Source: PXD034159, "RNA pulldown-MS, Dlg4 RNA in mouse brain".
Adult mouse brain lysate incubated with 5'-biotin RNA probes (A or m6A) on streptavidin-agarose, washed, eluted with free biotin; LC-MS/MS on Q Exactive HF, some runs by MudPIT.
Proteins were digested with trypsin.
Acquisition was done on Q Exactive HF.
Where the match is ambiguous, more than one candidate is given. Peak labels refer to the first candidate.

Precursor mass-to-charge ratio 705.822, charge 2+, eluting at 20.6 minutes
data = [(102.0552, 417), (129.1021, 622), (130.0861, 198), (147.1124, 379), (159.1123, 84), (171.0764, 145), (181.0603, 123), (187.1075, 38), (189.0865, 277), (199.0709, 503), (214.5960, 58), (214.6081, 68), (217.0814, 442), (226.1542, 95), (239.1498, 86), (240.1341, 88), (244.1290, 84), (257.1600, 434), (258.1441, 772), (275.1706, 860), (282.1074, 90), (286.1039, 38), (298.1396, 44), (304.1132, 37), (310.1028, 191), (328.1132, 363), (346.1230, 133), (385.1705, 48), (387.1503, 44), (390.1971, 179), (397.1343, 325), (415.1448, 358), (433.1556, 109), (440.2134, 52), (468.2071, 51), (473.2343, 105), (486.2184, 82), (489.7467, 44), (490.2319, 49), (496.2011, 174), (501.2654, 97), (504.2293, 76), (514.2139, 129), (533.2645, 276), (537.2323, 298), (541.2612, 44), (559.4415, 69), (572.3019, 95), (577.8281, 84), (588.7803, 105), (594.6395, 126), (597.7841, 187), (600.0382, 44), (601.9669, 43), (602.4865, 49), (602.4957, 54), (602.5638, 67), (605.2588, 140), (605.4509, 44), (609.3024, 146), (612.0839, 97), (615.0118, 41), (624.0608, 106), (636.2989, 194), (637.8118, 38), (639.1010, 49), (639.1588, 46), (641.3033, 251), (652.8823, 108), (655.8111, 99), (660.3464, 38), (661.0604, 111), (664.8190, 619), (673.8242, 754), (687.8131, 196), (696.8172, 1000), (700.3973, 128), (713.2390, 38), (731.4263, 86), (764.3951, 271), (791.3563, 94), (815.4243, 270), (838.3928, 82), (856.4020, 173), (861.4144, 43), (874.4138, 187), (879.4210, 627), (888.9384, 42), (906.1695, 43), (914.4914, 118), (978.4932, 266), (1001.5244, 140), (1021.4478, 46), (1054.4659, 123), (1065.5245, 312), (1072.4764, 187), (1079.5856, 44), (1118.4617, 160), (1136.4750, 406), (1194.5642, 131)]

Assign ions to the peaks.
- y1 +K, 147.1124
- y2 +Q, 275.1706
- y3 +D, 390.1971
- y4 +M[Oxidation], 537.2323
- y5 +V, 636.2989
- y6 +K, 764.3951
- y7 +D, 879.4210
- y7^2, 440.2134
- y8 +V, 978.4932
- y8^2, 489.7467
- y9 +S, 1065.5245
- y9^2, 533.2645
- y10 +E, 1194.5642
- y10^2, 597.7841
- y11^2 +S, 641.3033
- b2 +ES, 217.0814
- b3 +E, 346.1230
- b4 +S, 433.1556
- b8, 874.4138
- b9 +M[Oxidation], 1021.4478
- b10 +D, 1136.4750
- y1-H2O, 129.1021
- y1-NH3, 130.0861
- y2-H2O, 257.1600
- y2-NH3, 258.1441
- y4-CH4SO, 473.2343
- y5-CH4SO, 572.3019
- y6-CH4SO, 700.3973
- y7-CH4SO, 815.4243
- y7-H2O, 861.4144
- y8-CH4SO, 914.4914
- y9-CH4SO, 1001.5244
- y9-CH4SO^2, 501.2654
- y10-H2O^2, 588.7803
- y11-CH4SO^2, 609.3024
- b2-H2O, 199.0709
- b3-H2O, 328.1132
- b4-H2O, 415.1448
- b5-H2O, 514.2139
- b8-H2O, 856.4020
- b10-CH4SO, 1072.4764
- b10-H2O, 1118.4617
- a1, 102.0552
- a2, 189.0865
- parent-CH4SO^2, 673.8242
- parent-H2O^2, 696.8172
- internal SV-CO, 159.1123
- internal SV, 187.1075
- internal DK, 244.1290
- internal SES-H2O, 286.1039
- internal SES, 304.1132
- internal DKVM[Oxidation], 490.2319

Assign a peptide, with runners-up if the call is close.
ESESVDKVM[Oxidation]DQK
Assignment confidence: 0.99
Not ruled out: n/a

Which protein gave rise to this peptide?
Heterogeneous nuclear ribonucleoprotein D0 (Hnrnpd, Q60668), residues 147 to 158.

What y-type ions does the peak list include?
y1, y2, y3, y4, y5, y6, y7, y8, y9, y10 and y11.

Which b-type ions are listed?
b2, b3, b4, b8, b9 and b10.

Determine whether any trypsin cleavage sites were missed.
Cleavage did not occur after K7; the total is 1.